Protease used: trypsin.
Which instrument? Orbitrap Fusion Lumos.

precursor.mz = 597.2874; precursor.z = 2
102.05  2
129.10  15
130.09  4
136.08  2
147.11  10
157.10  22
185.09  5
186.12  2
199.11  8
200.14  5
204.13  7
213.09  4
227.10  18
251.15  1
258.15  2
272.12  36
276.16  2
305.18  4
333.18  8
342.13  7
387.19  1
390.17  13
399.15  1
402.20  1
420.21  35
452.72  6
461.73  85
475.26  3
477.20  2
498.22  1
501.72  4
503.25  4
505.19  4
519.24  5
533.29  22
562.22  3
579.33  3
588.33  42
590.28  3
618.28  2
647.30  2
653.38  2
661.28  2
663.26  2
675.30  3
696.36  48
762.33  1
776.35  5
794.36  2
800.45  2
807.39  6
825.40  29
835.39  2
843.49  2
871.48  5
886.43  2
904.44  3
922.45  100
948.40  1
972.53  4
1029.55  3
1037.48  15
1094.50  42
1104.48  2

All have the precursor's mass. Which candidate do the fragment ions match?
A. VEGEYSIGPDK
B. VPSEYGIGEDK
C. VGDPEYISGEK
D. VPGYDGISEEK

The answer is C. Number of matched b and y ions: 3 for A, 2 for B, 16 for C and 3 for D.

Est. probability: 99%
Fragment matches:
y8	922.45
y8++	461.73
y6	696.36
y10	1094.50
b3	272.12
y4	420.21
y7	825.40
b2	157.10
y5	533.29
int PE	227.10
a2	129.10
y9	1037.48
int PEY	390.17
y1	147.11
int PE-CO	199.11
y3	333.18
int DPE	342.13
y7-H2O	807.39
y8-H2O++	452.72
int DP-CO	185.09
y9++	519.24
int PEYI	503.25
int DP	213.09
y1-NH3	130.09
int DPEY	505.19
int PEYIS	590.28
y8-H2O	904.44
immonium Y	136.08
b6	661.28
immonium E	102.05
y2-H2O	258.15
y2	276.16
int PEYISG	647.30
int ISGE	387.19
y4-H2O	402.20
b5	498.22
int GDPE	399.15